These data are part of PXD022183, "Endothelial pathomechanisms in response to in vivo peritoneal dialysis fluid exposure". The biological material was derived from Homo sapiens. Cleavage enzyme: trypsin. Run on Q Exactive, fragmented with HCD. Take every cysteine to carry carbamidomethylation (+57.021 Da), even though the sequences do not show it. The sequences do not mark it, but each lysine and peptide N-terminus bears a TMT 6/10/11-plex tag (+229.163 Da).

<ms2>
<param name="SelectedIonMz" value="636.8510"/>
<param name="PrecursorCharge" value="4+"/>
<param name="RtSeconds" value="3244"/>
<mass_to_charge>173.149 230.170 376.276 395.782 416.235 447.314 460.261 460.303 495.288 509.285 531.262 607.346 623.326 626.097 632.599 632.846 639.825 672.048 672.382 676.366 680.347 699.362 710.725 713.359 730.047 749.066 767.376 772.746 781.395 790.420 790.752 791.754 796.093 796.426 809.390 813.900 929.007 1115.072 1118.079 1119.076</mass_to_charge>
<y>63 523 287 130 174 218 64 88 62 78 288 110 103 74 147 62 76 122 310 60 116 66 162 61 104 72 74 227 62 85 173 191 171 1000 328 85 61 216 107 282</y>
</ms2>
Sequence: ADDKETCFAEEGKK (0.99)
Mods: only the fixed ones; Chemical formula: C99[13C]16H186N22[15N]4O35S; Share of listed intensity explained: 30%; Bond coverage: 8 of 13; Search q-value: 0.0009; Organism: Homo sapiens; Stretches of unproven order: A1-D2, K4-E5, T6-C7, A9-E10, G12-K13
Interpreted peaks:
| m/z | ion |
|---|---|
| 376.276 | y1 |
| 395.782 | y3++ |
| 460.303 | y4++ |
| 672.048 | y11+++ |
| 416.235 | b2 |
| 531.262 | b3 |
| 509.285 | b5++ |
| 639.825 | b7++ |
| 713.359 | b8++ |
| 632.599 | precursor-NH3++++ |
| 230.170 | whole tag |
| 632.846 | precursor-NH3++++ isotope |